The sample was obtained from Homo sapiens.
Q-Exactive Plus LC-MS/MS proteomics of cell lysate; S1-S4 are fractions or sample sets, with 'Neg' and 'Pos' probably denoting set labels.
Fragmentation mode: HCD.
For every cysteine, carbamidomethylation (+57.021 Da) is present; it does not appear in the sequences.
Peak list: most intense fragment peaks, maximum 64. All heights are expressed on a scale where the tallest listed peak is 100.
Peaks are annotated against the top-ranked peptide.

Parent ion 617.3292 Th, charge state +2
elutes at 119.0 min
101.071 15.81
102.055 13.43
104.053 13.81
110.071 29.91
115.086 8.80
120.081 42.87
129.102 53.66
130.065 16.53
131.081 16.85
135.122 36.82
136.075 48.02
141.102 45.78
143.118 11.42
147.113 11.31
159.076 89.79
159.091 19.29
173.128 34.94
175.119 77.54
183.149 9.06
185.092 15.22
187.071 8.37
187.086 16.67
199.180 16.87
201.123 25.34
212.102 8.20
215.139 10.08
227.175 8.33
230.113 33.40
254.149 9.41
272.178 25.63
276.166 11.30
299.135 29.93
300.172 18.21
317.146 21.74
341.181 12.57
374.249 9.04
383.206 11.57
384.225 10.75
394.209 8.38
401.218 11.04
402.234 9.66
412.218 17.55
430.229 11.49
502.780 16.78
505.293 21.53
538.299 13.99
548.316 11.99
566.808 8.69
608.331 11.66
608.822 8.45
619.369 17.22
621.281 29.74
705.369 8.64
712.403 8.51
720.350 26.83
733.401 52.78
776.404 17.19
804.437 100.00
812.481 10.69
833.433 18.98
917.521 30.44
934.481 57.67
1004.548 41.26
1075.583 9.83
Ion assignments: {"y1+ +R": 175.119, "y3+ +AK": 374.249, "y4+ +M": 505.293, "y6+ +DI": 733.401, "y7+ +A": 804.437, "y8+ +L": 917.521, "y9+ +S": 1004.548, "y9++": 502.780, "y10+ +A": 1075.583, "y10++": 538.299, "y11++ +G": 566.808, "b2+ +TG": 159.076, "b3+ +A": 230.113, "b4+ +S": 317.146, "b5+ +L": 430.229, "y7-NH3++": 394.209, "b3-H2O+": 212.102, "b4-H2O+": 299.135, "b5-H2O+": 412.218, "a2+": 131.081, "a5+": 402.234, "prec-H2O++": 608.331, "prec-NH3++": 608.822, "int. SL-CO": 173.128, "int. AD": 187.071, "int. SL": 201.123, "M immonium": 104.053}
Candidate: TGASLADIMAKR (confidence 0.90)
Modifications: none | Chemical formula: C51H92N16O17S | Theoretical neutral mass: 1232.6547 Da | Explained intensity: 49% | Protein match: Large ribosomal subunit protein eL24 (RPL24, P83731) | Residues: 83-94 | Organism: Homo sapiens | Observed mass: 1232.644 Da | Residues whose order the peaks leave open: D7-I8, A10-K11